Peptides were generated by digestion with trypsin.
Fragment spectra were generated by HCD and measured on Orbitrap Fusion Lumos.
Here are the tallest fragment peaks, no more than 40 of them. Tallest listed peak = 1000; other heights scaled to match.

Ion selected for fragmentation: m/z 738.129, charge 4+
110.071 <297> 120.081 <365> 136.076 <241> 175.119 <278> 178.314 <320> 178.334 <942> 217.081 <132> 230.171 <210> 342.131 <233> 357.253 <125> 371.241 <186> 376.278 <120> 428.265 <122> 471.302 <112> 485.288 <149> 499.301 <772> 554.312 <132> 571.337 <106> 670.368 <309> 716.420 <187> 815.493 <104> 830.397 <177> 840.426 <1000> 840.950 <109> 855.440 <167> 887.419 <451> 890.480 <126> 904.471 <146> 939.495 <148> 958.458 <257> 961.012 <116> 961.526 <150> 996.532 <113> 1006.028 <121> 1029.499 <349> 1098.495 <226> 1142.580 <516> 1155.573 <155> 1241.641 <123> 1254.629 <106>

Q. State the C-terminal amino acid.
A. Arginine, R.

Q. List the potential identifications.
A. RATVAPEDVSEVIFGHVLAAGC(+57.02)GQNPVR, probability 99%

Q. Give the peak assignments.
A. 110.071 immonium H, 120.081 immonium F, 175.119 y1+, 217.081 internal SE, 342.131 internal PED, 371.241 y3+, 428.265 b4+, 485.288 y4+, 499.301 b5+, 670.368 y6+, 830.397 y7+, 840.426 b8+, 887.419 y8+, 904.471 b17++, 939.495 b9+, 958.458 y9+, 961.012 b18++, 996.532 b19++, 1006.028 y19++, 1029.499 y10+, 1142.580 y11+, 1155.573 b11+, 1241.641 y12+, 1254.629 b12+

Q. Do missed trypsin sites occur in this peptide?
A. 1, after R1.